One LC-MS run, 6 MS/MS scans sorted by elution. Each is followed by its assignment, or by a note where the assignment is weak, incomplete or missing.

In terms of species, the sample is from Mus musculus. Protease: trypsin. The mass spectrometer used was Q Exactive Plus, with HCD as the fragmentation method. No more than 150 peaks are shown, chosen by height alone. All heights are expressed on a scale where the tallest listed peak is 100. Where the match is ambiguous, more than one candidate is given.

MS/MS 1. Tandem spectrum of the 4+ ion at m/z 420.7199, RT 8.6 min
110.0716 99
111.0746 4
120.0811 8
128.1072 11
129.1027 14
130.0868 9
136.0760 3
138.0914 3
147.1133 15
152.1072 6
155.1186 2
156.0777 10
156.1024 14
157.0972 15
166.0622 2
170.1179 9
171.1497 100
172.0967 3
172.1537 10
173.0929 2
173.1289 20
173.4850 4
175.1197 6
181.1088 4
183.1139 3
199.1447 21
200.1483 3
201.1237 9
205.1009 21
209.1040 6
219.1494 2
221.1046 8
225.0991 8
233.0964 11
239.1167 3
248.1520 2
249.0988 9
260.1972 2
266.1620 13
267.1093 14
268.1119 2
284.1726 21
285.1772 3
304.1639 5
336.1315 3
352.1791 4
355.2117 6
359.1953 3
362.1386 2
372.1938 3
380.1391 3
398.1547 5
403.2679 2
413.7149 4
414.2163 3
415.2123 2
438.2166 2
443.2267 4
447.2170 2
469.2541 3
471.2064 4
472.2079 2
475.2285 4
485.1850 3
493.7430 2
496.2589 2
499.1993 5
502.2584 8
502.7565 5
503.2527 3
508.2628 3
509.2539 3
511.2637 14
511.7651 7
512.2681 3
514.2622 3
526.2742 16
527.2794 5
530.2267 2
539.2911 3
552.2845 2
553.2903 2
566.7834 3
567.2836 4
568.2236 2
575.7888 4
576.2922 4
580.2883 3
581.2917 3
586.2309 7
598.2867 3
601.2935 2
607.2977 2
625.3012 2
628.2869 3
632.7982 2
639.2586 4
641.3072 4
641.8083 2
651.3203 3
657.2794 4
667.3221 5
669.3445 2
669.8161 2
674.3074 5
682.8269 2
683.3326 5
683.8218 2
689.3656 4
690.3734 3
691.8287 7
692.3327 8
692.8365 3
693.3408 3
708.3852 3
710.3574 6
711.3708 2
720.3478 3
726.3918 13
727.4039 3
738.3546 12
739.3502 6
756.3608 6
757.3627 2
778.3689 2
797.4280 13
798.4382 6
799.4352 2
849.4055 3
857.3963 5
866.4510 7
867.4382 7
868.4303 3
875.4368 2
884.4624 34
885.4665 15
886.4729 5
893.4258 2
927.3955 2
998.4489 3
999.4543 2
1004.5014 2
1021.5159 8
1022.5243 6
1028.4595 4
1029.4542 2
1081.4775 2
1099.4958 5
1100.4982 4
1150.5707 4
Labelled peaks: 147.1133 (y1 +K); 284.1726 (y2 +H); 355.2117 (y3 +A); 469.2541 (y4 +N); 526.2742 (y5 +G); 726.3918 (y6 +K[Lactyl]); 797.4280 (y7 +A); 884.4624 (y8 +S); 1021.5159 (y9 +H); 511.2637 (y9++); 1150.5707 (y10 +E); 575.7888 (y10++); 641.3072 (y11++ +M); 691.8287 (y12++ +T); 199.1447 (b2 +VV); 129.1027 (y1-H2O); 130.0868 (y1-NH3); 266.1620 (y2-H2O); 866.4510 (y8-H2O); 867.4382 (y8-NH3); 1004.5014 (y9-NH3); 502.2584 (y9-H2O++); 566.7834 (y10-H2O++); 632.7982 (y11-NH3++); 682.8269 (y12-H2O++); 171.1497 (a2); 173.1289 (internal VT-CO); 181.1088 (internal AH-CO); 183.1139 (internal VT-H2O); 201.1237 (internal VT); 205.1009 (internal TM-CO); 209.1040 (internal AH); 225.0991 (internal HS); 233.0964 (internal TM); 239.1167 (internal EH-CO); 249.0988 (internal EH-H2O); 267.1093 (internal EH); 359.1953 (internal SAK[Lactyl]); 362.1386 (internal TME); 443.2267 (internal AK[Lactyl]GN); 485.1850 (internal MEHS); 499.1993 (internal TMEH); 110.0716 (Imm-H); 111.0746 (Imm-H M+1); 172.1537 (a2 M+1); 200.1483 (b2 M+1); 268.1119 (internal EH M+1); 285.1772 (y2 M+1); 502.7565 (y9-H2O++ M+1); 511.7651 (y9++ M+1); 512.2681 (y9++ M+2); 527.2794 (y5 M+1); 567.2836 (y10-H2O++ M+1); 576.2922 (y10++ M+1); 641.8083 (y11++ M+1); 692.3327 (y12++ M+1); 692.8365 (y12++ M+2); 693.3408 (y12++ M+3); 798.4382 (y7 M+1); 799.4352 (y7 M+2); 885.4665 (y8 M+1); 886.4729 (y8 M+2); 1022.5243 (y9 M+1)
Shortlist:
1. VVVTMEHSAK[Lactyl]GNAHK [90%]

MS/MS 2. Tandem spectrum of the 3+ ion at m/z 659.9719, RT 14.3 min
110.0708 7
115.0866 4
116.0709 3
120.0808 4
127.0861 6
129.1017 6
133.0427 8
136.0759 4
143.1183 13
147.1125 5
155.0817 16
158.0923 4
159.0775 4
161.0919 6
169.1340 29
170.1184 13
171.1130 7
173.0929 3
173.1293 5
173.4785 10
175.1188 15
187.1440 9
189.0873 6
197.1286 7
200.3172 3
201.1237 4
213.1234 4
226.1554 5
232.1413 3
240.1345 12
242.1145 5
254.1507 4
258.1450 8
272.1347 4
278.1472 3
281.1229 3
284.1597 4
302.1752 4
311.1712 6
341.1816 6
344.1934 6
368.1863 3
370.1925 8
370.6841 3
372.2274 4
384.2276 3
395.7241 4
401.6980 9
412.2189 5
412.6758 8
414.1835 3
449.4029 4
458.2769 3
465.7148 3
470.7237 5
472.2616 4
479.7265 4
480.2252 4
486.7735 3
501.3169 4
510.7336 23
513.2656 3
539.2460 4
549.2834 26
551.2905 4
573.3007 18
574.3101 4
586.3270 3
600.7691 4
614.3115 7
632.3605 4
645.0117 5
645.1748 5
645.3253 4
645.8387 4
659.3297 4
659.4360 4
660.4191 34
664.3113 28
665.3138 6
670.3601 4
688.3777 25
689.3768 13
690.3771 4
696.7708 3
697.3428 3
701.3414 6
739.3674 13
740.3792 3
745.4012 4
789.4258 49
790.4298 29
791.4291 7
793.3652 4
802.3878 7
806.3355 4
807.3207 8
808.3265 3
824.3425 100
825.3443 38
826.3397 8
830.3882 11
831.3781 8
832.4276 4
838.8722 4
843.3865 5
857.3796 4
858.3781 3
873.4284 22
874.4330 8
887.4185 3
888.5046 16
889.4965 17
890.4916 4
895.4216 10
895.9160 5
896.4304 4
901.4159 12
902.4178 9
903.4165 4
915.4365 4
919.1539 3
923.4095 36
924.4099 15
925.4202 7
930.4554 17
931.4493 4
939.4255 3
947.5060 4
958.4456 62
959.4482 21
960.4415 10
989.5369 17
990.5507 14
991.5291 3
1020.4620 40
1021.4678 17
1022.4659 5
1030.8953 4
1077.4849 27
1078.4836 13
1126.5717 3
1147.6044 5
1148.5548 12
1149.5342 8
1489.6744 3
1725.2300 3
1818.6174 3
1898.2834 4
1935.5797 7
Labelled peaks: 175.1188 (y1 +R); 549.2834 (y3 +C[Carbamidomethyl]K[hydroxyisobutyryl]); 664.3113 (y4 +D); 824.3425 (y5 +C[Carbamidomethyl]); 412.6758 (y5++); 923.4095 (y6 +V); 1020.4620 (y7 +P); 510.7336 (y7++); 1077.4849 (y8 +G); 539.2460 (y8++); 838.8722 (y13++); 895.4216 (y14++ +I); 189.0873 (b2 +TS); 302.1752 (b3 +I); 458.2769 (b4 +R); 573.3007 (b5 +D); 670.3601 (b6 +P); 830.3882 (b7 +C[Carbamidomethyl]); 901.4159 (b8 +A); 958.4456 (b9 +G); 479.7265 (b9++); 158.0923 (y1-NH3); 372.2274 (y2-NH3); 806.3355 (y5-H2O); 807.3207 (y5-NH3); 284.1597 (b3-H2O); 278.1472 (b5-H2O++); 470.7237 (b9-H2O++); 161.0919 (a2); 802.3878 (a7); 873.4284 (a8); 930.4554 (a9); 127.0861 (internal GP-CO); 155.0817 (internal GP); 169.1340 (internal PV-CO); 173.1293 (internal SI-CO); 197.1286 (internal PV); 201.1237 (internal SI); 254.1507 (internal GPV); 272.1347 (internal RD); 414.1835 (internal GPVC[Carbamidomethyl]); 133.0427 (Imm-C(cam)); 480.2252 (b9++ M+1); 665.3138 (y4 M+1); 808.3265 (y5-NH3 M+1); 825.3443 (y5 M+1); 874.4330 (a8 M+1); 895.9160 (y14++ M+1); 902.4178 (b8 M+1); 903.4165 (b8 M+2); 924.4099 (y6 M+1); 925.4202 (y6 M+2); 959.4482 (b9 M+1); 1021.4678 (y7 M+1); 1022.4659 (y7 M+2); 1078.4836 (y8 M+1)
Shortlist:
1. TSIRDPC[Carbamidomethyl]AGPVC[Carbamidomethyl]DC[Carbamidomethyl]K[hydroxyisobutyryl]R [90%]

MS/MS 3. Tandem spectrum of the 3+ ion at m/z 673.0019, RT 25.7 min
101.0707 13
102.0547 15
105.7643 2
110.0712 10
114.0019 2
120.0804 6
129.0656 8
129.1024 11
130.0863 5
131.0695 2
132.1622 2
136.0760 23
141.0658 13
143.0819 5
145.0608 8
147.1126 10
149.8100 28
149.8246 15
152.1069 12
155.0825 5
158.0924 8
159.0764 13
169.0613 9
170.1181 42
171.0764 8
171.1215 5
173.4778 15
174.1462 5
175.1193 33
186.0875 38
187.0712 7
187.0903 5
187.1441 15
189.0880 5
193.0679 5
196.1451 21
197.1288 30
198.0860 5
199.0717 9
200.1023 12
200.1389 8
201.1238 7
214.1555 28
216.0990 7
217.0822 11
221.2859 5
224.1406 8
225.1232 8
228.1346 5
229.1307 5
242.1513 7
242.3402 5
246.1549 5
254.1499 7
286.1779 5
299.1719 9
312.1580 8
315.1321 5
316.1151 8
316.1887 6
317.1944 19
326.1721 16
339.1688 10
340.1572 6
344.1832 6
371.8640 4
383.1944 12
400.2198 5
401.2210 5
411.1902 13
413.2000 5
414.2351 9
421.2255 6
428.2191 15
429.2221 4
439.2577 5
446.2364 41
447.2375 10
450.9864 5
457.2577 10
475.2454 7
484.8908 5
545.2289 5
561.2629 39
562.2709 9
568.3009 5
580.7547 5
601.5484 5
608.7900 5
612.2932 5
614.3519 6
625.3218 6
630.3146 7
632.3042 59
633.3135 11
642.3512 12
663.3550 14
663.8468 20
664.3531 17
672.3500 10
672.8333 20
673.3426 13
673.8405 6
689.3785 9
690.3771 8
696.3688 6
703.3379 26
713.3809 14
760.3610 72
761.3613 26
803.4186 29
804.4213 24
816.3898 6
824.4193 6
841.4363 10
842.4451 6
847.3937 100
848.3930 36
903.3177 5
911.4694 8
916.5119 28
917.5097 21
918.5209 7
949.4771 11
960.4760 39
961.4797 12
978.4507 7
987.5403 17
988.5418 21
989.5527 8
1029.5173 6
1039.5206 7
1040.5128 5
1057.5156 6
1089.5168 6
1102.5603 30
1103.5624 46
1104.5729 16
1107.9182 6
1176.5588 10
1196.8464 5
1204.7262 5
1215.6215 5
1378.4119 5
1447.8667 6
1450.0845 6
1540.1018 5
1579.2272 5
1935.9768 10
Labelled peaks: 175.1193 (y1 +R); 246.1549 (y2 +A); 317.1944 (y3 +A); 446.2364 (y4 +E); 561.2629 (y5 +D); 632.3042 (y6 +A); 703.3379 (y7 +A); 760.3610 (y8 +G); 847.3937 (y9 +S); 960.4760 (y10 +L); 1089.5168 (y11 +E); 1176.5588 (y12 +S); 186.0875 (b2 +AN); 299.1719 (b3 +L); 428.2191 (b4 +E); 642.3512 (b5 +K[hydroxyisobutyryl]); 713.3809 (b6 +A); 841.4363 (b7 +Q); 421.2255 (b7++); 1057.5156 (b9 +SE); 229.1307 (y2-NH3); 169.0613 (b2-NH3); 411.1902 (b4-NH3); 625.3218 (b5-NH3); 824.4193 (b7-NH3); 1039.5206 (b9-H2O); 158.0924 (a2); 400.2198 (a4); 614.3519 (a5); 1029.5173 (a9); 129.0656 (internal GA); 143.0819 (internal AA); 145.0608 (internal SG); 159.0764 (internal AD-CO); 187.0712 (internal AD); 189.0880 (internal SE-CO); 198.0860 (internal QS-H2O); 199.0717 (internal SE-H2O); 200.1023 (internal AQ); 200.1389 (internal NL-CO); 201.1238 (internal LS); 216.0990 (internal QS); 217.0822 (internal SE); 228.1346 (internal NL); 286.1779 (internal K[hydroxyisobutyryl]A); 315.1321 (internal GAAD); 316.1151 (internal ADE); 316.1887 (internal EK[hydroxyisobutyryl]-CO); 326.1721 (internal EK[hydroxyisobutyryl]-H2O); 344.1832 (internal EK[hydroxyisobutyryl]); 414.2351 (internal K[hydroxyisobutyryl]AQ); 101.0707 (Imm-Q); 102.0547 (Imm-E); 187.0903 (b2 M+1); 429.2221 (b4 M+1); 447.2375 (y4 M+1); 562.2709 (y5 M+1); 633.3135 (y6 M+1); 761.3613 (y8 M+1); 842.4451 (b7 M+1); 848.3930 (y9 M+1); 961.4797 (y10 M+1)
Shortlist:
1. ANLEK[hydroxyisobutyryl]AQSELSGAADEAAR [90%]

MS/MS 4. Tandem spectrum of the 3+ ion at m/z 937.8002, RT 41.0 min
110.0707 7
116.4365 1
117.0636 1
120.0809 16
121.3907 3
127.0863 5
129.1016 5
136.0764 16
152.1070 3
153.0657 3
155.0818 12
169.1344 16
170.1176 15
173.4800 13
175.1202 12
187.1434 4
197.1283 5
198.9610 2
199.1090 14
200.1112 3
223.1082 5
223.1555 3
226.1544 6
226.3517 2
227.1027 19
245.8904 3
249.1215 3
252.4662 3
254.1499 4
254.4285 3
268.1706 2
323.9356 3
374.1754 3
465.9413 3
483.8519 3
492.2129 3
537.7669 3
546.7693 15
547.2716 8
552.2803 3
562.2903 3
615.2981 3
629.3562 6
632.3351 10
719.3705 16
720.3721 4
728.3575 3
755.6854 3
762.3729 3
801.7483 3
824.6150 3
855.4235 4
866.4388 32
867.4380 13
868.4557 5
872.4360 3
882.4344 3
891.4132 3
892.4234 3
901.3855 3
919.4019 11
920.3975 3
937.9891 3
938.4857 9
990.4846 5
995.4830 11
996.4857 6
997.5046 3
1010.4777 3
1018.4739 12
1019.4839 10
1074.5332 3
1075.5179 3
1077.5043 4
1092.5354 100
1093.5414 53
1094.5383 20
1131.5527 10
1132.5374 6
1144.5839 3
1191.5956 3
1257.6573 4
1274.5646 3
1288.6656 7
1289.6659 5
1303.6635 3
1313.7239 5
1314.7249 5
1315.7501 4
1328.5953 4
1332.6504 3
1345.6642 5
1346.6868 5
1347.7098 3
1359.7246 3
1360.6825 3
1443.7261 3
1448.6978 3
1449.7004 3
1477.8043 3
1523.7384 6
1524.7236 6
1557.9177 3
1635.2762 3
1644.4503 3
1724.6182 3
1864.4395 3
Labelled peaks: 175.1202 (y1 +R); 632.3351 (y6); 719.3705 (y7 +S); 866.4388 (y8 +F); 995.4830 (y9 +E); 1092.5354 (y10 +P); 546.7693 (y10++); 1191.5956 (y11 +V); 1288.6656 (y12 +P); 1345.6642 (y13 +G); 919.4019 (b7); 1018.4739 (b8 +V); 1131.5527 (b9 +L); 1523.7384 (b13); 762.3729 (b13++); 615.2981 (y6-NH3); 1074.5332 (y10-H2O); 1075.5179 (y10-NH3); 537.7669 (y10-H2O++); 901.3855 (b7-H2O); 1448.6978 (b12-H2O); 223.1082 (a2); 127.0863 (internal GP-CO); 155.0818 (internal GP); 169.1344 (internal PV-CO); 197.1283 (internal PV); 199.1090 (internal PE-CO); 227.1027 (internal PE); 254.1499 (internal GPV); 374.1754 (internal PEF); 110.0707 (Imm-H); 120.0809 (Imm-F); 136.0764 (Imm-Y); 200.1112 (internal PE-CO M+1); 547.2716 (y10++ M+1); 720.3721 (y7 M+1); 867.4380 (y8 M+1); 920.3975 (b7 M+1); 996.4857 (y9 M+1); 1019.4839 (b8 M+1); 1093.5414 (y10 M+1); 1094.5383 (y10 M+2); 1289.6659 (y12 M+1); 1449.7004 (b12-H2O M+1)
Shortlist:
1. YSEGMK[hydroxyisobutyryl]HVLSTFGPVPEFSGATVER [85%]

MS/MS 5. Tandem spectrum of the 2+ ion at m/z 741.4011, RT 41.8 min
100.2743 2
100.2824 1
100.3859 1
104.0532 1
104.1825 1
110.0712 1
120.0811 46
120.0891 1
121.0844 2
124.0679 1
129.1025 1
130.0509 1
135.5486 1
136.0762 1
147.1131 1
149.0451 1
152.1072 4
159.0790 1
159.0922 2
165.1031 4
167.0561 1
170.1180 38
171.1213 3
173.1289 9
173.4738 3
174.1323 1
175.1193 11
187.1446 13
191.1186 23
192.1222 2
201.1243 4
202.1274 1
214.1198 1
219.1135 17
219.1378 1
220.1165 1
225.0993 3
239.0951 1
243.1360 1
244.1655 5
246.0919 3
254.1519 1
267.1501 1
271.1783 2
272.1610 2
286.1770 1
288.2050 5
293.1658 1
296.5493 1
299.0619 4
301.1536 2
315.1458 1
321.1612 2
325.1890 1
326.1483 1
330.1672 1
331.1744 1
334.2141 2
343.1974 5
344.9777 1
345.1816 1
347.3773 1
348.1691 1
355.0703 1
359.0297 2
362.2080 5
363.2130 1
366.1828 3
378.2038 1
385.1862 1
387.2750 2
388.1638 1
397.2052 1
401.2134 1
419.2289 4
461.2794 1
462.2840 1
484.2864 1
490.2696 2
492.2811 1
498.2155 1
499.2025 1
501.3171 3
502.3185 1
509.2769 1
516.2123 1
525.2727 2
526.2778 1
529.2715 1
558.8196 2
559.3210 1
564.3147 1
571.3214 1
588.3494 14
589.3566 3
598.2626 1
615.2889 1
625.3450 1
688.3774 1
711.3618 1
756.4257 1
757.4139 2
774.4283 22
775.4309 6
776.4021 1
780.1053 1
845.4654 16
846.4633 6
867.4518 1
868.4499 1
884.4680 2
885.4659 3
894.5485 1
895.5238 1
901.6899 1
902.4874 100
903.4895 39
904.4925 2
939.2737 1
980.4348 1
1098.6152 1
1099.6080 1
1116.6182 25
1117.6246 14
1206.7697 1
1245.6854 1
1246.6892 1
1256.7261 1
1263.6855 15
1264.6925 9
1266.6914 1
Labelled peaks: 175.1193 (y1 +R); 288.2050 (y2 +L); 387.2750 (y3 +V); 501.3171 (y4 +N); 588.3494 (y5 +S); 774.4283 (y6 +W); 845.4654 (y7 +A); 902.4874 (y8 +G); 1116.6182 (y9 +K[hydroxyisobutyryl]); 558.8196 (y9++); 1263.6855 (y10 +F); 219.1135 (b2 +AF); 366.1828 (b3 +F); 271.1783 (y2-NH3); 484.2864 (y4-NH3); 571.3214 (y5-NH3); 756.4257 (y6-H2O); 884.4680 (y8-H2O); 885.4659 (y8-NH3); 1098.6152 (y9-H2O); 1245.6854 (y10-H2O); 348.1691 (b3-H2O); 191.1186 (a2); 214.1198 (internal NV); 244.1655 (internal K[hydroxyisobutyryl]G-CO); 272.1610 (internal K[hydroxyisobutyryl]G); 301.1536 (internal SNV); 315.1458 (internal GAW); 334.2141 (internal FK[hydroxyisobutyryl]-CO); 343.1974 (internal K[hydroxyisobutyryl]GA); 362.2080 (internal FK[hydroxyisobutyryl]); 388.1638 (internal WSN); 419.2289 (internal FK[hydroxyisobutyryl]G); 490.2696 (internal FK[hydroxyisobutyryl]GA); 509.2769 (internal FFK[hydroxyisobutyryl]); 120.0811 (Imm-F); 159.0922 (Imm-W); 121.0844 (Imm-F M+1); 192.1222 (a2 M+1); 220.1165 (b2 M+1); 363.2130 (internal FK[hydroxyisobutyryl] M+1); 502.3185 (y4 M+1); 559.3210 (y9++ M+1); 589.3566 (y5 M+1); 775.4309 (y6 M+1); 846.4633 (y7 M+1); 903.4895 (y8 M+1); 904.4925 (y8 M+2); 1117.6246 (y9 M+1); 1246.6892 (y10-H2O M+1); 1264.6925 (y10 M+1)
Shortlist:
1. AFFK[hydroxyisobutyryl]GAWSNVLR [90%]

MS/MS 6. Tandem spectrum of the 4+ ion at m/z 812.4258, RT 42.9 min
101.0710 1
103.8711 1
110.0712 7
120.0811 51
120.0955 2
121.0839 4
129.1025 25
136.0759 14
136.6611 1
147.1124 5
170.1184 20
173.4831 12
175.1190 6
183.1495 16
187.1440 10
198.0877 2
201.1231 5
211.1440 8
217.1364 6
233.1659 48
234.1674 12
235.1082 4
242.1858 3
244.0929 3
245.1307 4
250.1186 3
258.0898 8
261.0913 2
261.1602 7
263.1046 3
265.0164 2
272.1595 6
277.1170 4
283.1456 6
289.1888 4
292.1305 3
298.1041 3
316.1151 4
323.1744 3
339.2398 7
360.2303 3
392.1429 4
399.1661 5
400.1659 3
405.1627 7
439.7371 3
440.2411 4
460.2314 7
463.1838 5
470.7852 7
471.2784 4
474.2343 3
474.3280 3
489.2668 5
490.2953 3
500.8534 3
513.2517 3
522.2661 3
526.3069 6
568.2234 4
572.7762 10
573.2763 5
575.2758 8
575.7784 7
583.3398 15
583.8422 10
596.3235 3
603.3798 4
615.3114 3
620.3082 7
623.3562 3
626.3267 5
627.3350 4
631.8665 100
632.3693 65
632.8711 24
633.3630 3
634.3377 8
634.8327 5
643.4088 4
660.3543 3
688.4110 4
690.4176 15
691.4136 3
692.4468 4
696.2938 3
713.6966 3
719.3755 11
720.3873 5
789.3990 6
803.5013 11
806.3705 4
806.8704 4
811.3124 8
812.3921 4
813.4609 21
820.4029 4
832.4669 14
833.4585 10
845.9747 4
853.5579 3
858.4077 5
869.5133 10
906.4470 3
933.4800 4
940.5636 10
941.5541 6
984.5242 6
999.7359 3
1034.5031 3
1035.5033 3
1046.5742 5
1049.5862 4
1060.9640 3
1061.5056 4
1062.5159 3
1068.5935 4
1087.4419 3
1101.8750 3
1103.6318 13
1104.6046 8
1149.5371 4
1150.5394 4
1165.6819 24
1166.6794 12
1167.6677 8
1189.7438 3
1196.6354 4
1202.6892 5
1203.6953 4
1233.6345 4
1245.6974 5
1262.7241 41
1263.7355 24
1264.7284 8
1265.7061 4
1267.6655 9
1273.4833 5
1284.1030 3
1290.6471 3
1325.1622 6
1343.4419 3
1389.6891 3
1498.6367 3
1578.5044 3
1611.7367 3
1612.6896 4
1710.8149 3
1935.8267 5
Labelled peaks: 175.1190 (y1 +R); 490.2953 (y3 +TK[hydroxyisobutyryl]); 603.3798 (y4 +L); 690.4176 (y5 +S); 803.5013 (y6 +L); 940.5636 (y7 +H); 470.7852 (y7++); 1165.6819 (y9 +PQ); 583.3398 (y9++); 1262.7241 (y10 +P); 631.8665 (y10++); 688.4110 (y11++ +I); 845.9747 (y14++ +EAD); 261.1602 (b2 +FI); 526.3069 (y8-NH3++); 1245.6974 (y10-NH3); 623.3562 (y10-NH3++); 233.1659 (a2); 183.1495 (internal IP-CO); 201.1231 (internal LS); 211.1440 (internal IP); 235.1082 (internal DF-CO); 242.1858 (internal LK); 244.0929 (internal QD); 258.0898 (internal PC[Carbamidomethyl]); 263.1046 (internal DF); 277.1170 (internal FE); 292.1305 (internal YQ); 298.1041 (internal EAD-H2O); 316.1151 (internal EAD); 323.1744 (internal PPQ); 339.2398 (internal PLK); 405.1627 (internal PC[Carbamidomethyl]F); 460.2314 (internal PPQH); 463.1838 (internal DFEA); 568.2234 (internal PC[Carbamidomethyl]FY); 596.3235 (internal PLKPC[Carbamidomethyl]); 811.3124 (internal PC[Carbamidomethyl]FYQD); 101.0710 (Imm-Q); 110.0712 (Imm-H); 120.0811 (Imm-F); 136.0759 (Imm-Y); 121.0839 (Imm-F M+1); 234.1674 (a2 M+1); 583.8422 (y9++ M+1); 632.3693 (y10++ M+1); 632.8711 (y10++ M+2); 1166.6794 (y9 M+1); 1263.7355 (y10 M+1); 1264.7284 (y10 M+2)
Shortlist:
1. FIPLKPC[Carbamidomethyl]FYQDFEADIPPQHLSLTK[hydroxyisobutyryl]R [35%]